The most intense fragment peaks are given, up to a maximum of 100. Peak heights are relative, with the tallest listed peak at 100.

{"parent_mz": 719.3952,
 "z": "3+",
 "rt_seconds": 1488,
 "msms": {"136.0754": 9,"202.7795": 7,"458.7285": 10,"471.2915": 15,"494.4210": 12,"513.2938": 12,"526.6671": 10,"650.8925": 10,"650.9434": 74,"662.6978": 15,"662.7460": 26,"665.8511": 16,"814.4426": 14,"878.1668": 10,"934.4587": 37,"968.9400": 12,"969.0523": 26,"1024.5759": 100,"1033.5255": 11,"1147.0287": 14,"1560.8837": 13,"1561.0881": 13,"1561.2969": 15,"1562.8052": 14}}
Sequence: AVKDAAYTNVVPLQTNPNLK
Posterior probability: 0.90
Other candidates: nothing close
Modifications: none; Molecular formula: C96H158N26O30; Cleavages seen: 5 of 19; Precursor neutral mass: 2155.164 Da
Ions assigned: {"y4": 471.2915, "y7": 814.4426, "y9": 1024.5759, "b9": 934.4587, "b10": 1033.5255, "b9-18^2": 458.7285, "imm(Y)": 136.0754}

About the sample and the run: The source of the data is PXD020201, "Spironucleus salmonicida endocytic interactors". This one is from Spironucleus salmonicida. Sample details: extract: native anti-HA co-immunoprecipitation eluate. Protease used: trypsin. Acquisition instrument: Orbitrap Fusion Lumos.